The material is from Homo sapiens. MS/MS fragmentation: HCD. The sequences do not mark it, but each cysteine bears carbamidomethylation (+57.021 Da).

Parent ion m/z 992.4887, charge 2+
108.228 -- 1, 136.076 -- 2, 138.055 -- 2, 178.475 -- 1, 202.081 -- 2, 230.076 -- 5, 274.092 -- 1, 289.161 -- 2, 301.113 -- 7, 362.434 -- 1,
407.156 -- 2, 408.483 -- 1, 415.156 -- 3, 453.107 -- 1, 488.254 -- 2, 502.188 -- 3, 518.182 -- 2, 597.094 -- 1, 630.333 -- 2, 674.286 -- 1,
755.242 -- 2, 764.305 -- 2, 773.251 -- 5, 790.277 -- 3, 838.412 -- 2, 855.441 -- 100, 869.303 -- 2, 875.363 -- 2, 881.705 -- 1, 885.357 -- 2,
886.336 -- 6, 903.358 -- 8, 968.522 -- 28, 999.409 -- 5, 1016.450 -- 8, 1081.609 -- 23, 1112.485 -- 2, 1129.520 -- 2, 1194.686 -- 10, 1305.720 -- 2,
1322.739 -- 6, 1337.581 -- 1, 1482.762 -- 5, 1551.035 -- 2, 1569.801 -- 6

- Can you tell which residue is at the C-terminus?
  Residue: arginine (R).

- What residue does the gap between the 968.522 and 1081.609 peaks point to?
  The observed gap, 113.087, agrees with the residue mass of leucine or isoleucine (L/I), 113.084.

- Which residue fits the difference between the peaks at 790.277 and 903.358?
  The observed gap, 113.081, agrees with the residue mass of leucine or isoleucine (L/I), 113.084.

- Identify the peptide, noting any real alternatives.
  NDANSCQIIIPQNQVNR, very high

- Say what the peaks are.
  202.081 a(2), 230.076 b(2), 289.161 y(2), 301.113 b(3), 415.156 b(4), 502.188 b(5), 630.333 y(5), 773.251 b(7)-NH3, 790.277 b(7), 838.412 y(7)-NH3, 855.441 y(7), 875.363 a(8), 885.357 b(8)-H2O, 886.336 b(8)-NH3, 903.358 b(8), 968.522 y(8), 999.409 b(9)-NH3, 1016.450 b(9), 1081.609 y(9), 1112.485 b(10)-NH3, 1129.520 b(10), 1194.686 y(10), 1305.720 y(11)-NH3, 1322.739 y(11), 1482.762 y(12), 1569.801 y(13)